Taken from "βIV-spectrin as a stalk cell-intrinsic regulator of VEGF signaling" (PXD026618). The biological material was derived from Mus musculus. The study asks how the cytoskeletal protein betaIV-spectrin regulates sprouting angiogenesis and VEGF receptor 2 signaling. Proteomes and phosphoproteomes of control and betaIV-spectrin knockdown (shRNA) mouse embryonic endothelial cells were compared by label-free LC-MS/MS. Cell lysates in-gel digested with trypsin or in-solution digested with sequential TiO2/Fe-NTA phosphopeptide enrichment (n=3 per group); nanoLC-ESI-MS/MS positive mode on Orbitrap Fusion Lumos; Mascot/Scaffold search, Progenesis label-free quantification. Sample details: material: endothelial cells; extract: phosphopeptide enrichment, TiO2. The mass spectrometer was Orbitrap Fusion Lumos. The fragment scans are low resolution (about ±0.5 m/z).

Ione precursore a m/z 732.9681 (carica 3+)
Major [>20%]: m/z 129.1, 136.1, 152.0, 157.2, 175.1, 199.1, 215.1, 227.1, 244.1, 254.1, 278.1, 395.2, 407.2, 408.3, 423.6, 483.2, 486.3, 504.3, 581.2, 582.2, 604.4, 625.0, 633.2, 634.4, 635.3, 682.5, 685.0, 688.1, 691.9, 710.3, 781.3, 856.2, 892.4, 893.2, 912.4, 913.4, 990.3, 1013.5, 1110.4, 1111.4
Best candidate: SIS[+79.9663]HPESGDPPTMAEGEGYR
Conf.: 50%
Not ruled out: S[+79.9663]ISHPESGDPPTMAEGEGYR [30%]; SISHPES[+79.9663]GDPPTMAEGEGYR [20%]
The doubt is over which residue is modified.
Protein: Acyl-coenzyme A thioesterase 11 (Acot11, Q8VHQ9) | Location: 25-44 | Taxon: Mus musculus | Observed mass: 2195.882 Da
Assignments for the leading candidate: 136.1 (Imm-Y); 157.2 (y1-H2O); 175.1 (y1); 395.2 (y3); 407.2 (b4-H3PO4); 504.3 (b5-H3PO4); 581.2 (y5); 582.2 (y5 isotope); 604.4 (y11++); 634.4 (b12-H2O++); 710.3 (y6); 781.3 (y7); 892.4 (b9-H3PO4); 893.2 (b9-H3PO4 isotope); 912.4 (y8); 913.4 (y8 isotope); 990.3 (b9); 1013.5 (y9); 1110.4 (y10); 1111.4 (y10 isotope)